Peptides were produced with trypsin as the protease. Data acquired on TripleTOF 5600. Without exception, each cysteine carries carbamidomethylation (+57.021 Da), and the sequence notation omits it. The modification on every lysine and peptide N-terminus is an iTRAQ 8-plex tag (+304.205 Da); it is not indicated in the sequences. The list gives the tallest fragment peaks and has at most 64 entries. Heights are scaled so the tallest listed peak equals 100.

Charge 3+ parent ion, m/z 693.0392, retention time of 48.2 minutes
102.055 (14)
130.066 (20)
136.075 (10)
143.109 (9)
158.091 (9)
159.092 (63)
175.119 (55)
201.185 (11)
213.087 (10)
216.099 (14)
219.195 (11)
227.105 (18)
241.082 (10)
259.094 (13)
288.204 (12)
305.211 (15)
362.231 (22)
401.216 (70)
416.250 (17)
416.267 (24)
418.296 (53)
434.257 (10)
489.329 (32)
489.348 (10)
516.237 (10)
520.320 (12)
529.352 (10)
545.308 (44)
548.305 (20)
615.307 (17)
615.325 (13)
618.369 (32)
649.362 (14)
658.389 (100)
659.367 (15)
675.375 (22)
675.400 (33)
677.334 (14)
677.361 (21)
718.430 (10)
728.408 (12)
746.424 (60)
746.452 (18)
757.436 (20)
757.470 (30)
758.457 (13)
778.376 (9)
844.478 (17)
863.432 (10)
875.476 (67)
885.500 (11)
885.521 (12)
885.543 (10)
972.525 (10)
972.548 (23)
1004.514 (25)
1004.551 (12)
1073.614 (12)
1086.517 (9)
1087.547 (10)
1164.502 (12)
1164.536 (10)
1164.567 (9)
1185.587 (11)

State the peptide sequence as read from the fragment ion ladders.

The precursor has m/z 693.0392 and charge 3+, which gives a neutral mass of 2076.096 Da.

y-ion series, C-terminus onward, starting at 19.018 (water plus a proton):
y1 175.119: +156.101 = R
y2 288.204: +113.085 = L/I
y3 416.267: +128.063 = Q
y4 545.308: +129.041 = E
y5 658.389: +113.081 = L/I
y6 757.470: +99.081 = V
y7 885.521: +128.051 = Q
y8 972.548: +87.027 = S
y9 1073.614: +101.066 = T
From the last y ion up to MH+: 1003.49 = an unread stretch

b ladder (N-terminus first), start = proton (1.007):
b1 418.296: +417.289 = L/I with the terminal +304.21
b2 489.329: +71.033 = A
b3 618.369: +129.040 = E
b4 675.400: +57.031 = G
b5 746.424: +71.024 = A
b6 875.476: +129.052 = E
b7 1004.514: +129.038 = E

The matching sequence is LAEGAEETSQVLEQLR, which has a calculated mass of 2076.101 Da. These steps cannot tell L from I.

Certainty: 99%
Fragment ions: 102.055: immonium E; 158.091: y1-NH3; 175.119: y1; 216.099: internal SQ; 241.082: internal EE-H2O; 259.094: internal EE; 288.204: y2; 305.211: tag ion; 416.267: y3; 418.296: b1; 434.257: y7-H2O++; 489.329: b2; 545.308: y4; 618.369: b3; 658.389: y5; 675.400: b4; 746.424: b5; 757.470: y6; 875.476: b6; 885.521: y7; 972.548: y8; 1004.514: b7; 1073.614: y9; 1087.547: b8-H2O